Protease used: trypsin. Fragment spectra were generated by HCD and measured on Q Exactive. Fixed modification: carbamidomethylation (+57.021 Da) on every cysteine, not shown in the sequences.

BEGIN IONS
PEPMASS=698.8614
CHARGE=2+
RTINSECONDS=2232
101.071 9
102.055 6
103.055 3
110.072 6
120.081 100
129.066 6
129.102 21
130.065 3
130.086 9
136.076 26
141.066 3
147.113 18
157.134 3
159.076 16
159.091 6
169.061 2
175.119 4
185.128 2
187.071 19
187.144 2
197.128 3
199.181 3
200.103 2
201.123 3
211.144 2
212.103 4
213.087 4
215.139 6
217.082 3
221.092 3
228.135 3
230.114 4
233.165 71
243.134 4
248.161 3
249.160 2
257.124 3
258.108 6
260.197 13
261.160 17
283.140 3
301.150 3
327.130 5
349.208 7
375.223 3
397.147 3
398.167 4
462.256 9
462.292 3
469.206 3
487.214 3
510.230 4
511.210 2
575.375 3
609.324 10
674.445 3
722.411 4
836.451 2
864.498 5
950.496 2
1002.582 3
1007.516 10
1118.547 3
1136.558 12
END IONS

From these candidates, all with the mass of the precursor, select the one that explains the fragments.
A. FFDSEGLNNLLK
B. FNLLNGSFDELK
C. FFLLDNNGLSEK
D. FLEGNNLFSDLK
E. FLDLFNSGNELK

Best fit: D
Matched fragment ions of the b and y series: 2 for A, 2 for B, 1 for C, 11 for D and 4 for E.

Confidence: almost certain
Peaks accounted for: 120.081 [immonium F], 233.165 [a2], 129.102 [y1-H2O], 187.071 [internal EG], 147.113 [y1], 261.160 [b2], 159.076 [internal EG-CO], 260.197 [y2], 1136.558 [y10], 1007.516 [y9], 609.324 [y5], 462.256 [y4], 130.086 [y1-NH3], 102.055 [immonium E], 215.139 [internal LE-CO], 243.134 [internal LE], 722.411 [y6], 375.223 [y3], 228.135 [internal NL], 1118.547 [y10-H2O], 950.496 [y8], 836.451 [y7], 169.061 [internal EG-H2O]